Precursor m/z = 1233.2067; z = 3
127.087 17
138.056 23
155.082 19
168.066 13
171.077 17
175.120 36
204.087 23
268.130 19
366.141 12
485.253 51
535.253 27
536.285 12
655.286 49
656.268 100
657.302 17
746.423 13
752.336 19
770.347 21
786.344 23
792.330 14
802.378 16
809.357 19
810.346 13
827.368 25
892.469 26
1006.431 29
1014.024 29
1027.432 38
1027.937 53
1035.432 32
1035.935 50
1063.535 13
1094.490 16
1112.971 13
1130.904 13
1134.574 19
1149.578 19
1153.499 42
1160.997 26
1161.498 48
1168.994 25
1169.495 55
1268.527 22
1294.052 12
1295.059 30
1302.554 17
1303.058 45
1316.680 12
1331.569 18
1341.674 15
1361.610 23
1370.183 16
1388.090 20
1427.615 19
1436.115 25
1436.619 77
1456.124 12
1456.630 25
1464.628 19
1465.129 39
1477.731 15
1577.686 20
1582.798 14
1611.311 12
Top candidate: GSQGSQGPAGPP[Oxidation]GPP[Oxidation]GP[Oxidation]P[Oxidation]GPP[Oxidation]GPSGGGYDFGYEGDFYR
Match confidence: long shot, 15%
Could also be: GSQGSQGPAGPP[Oxidation]GPP[Oxidation]GPP[Oxidation]GP[Oxidation]P[Oxidation]GPSGGGYDFGYEGDFYR [long shot, 10%]; GSQGSQGPAGPP[Oxidation]GPP[Oxidation]GPP[Oxidation]GPP[Oxidation]GP[Oxidation]SGGGYDFGYEGDFYR [long shot, 10%]
Precursor neutral mass: 3696.598 Da
Ions assigned (first sequence): y1 (175.120), int. GPP[Oxidation] (268.130), y3 (485.253), int. PP[Oxidation]GPP[Oxidation]G (535.253), y5 (657.302), b9-H2O (752.336), b9 (770.347), y6 (786.344), b10-H2O (809.357), b10-NH3 (810.346), b10 (827.368), y8 (1006.431), y19++ (1027.432), y19++ M+1 (1027.937), b13 (1094.490), y9 (1153.499), y22++ (1168.994), y22++ M+1 (1169.495), y10 (1268.527), y25-NH3++ (1294.052), y25++ (1302.554), y25++ M+1 (1303.058), b16 (1361.610), y28-NH3++ (1427.615), y28++ (1436.115), y28++ M+1 (1436.619), y29-NH3++ (1456.124), y29-NH3++ M+1 (1456.630), y29++ (1464.628), y29++ M+1 (1465.129)

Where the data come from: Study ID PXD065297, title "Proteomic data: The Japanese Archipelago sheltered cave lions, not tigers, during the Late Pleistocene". Proteins were subjected to digestion with trypsin. Note that the data were acquired on Orbitrap Exploris 480 with HCD fragmentation.